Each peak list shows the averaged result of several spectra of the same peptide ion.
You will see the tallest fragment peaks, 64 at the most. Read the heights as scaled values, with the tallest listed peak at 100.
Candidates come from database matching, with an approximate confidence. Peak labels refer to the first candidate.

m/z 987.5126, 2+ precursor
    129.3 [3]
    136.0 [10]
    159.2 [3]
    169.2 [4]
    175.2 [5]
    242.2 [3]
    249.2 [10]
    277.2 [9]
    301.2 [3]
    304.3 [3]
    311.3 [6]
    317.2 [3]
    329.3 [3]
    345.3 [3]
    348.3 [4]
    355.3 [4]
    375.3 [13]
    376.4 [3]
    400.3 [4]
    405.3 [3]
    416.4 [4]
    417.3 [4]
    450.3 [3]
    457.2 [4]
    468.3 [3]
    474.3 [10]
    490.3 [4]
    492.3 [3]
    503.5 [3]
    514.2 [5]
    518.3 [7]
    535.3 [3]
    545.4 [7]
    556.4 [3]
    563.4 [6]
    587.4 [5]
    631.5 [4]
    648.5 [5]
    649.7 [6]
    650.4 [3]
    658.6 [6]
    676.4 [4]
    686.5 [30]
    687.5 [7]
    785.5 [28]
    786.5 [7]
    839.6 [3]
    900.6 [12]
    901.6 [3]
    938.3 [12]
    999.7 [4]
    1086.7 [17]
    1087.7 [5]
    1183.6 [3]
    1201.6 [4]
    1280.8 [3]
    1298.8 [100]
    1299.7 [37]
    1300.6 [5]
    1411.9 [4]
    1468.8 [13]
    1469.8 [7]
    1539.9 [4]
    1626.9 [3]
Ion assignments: 175.2: y1 +R, 375.3: y3 +LS, 490.3: y4 +D, 686.5: y6 +PV, 785.5: y7 +V, 900.6: y8 +D, 999.7: y9 +V, 1086.7: y10 +S, 1201.6: y11 +D, 1298.8: y12 +P, 1411.9: y13 +L, 1468.8: y14 +G, 1539.9: y15 +A, 1626.9: y16 +S, 277.2: b2 +YL, 348.3: b3 +A, 563.4: b6 +SAG, 676.4: b7 +L, 1183.6: y11-H2O, 1280.8: y12-H2O, 417.3: b4-H2O, 545.4: b6-H2O, 658.6: b7-H2O, 249.2: a2, 535.3: a6, 648.5: a7, 376.4: y3 iso1, 687.5: y6 iso1, 786.5: y7 iso1, 901.6: y8 iso1, 1087.7: y10 iso1, 1299.7: y12 iso1, 1469.8: y14 iso1
Best candidate: YLASAGLPDSVDVPVDLSR - almost certain, 99%
Calculated monoisotopic mass: 1973.0106 Da | Backbone bonds with an ion: 15 of 18 | Residues the ladder does not order: Y1-L2, P14-V15, L17-S18

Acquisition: Sampled organism(s): Zea mays. Frag. method: HCD. Fragment masses are of low resolution, good to about 0.5 m/z.